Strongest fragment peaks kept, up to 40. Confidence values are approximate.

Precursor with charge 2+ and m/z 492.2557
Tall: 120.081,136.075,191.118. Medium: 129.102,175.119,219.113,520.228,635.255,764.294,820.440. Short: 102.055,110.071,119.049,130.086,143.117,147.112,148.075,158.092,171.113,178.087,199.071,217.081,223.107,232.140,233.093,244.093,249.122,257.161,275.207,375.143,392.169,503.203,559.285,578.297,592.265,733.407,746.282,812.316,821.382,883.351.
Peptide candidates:
1) YSEESLKK (75%)
2) none of these (25%)
Fragment ions: 147.11 y1 | 275.21 y2 | 733.41 y6 | 820.44 y7 | 129.10 y1-H2O | 130.09 y1-NH3 | 233.09 b2-H2O | 223.11 a2 | 102.06 immonium E | 136.08 immonium Y

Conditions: The biological material was derived from Arabidopsis thaliana. Immunoprecipitation-mass spectrometry was used to identify proteins interacting with the receptor-like kinase FERONIA in Arabidopsis, using FER-GFP transgenic plants. A control pull-down was compared with FER-GFP pull-downs at 0 h and 6 h. Proteolysis: trypsin. Which instrument and fragmentation? Q Exactive Plus and HCD.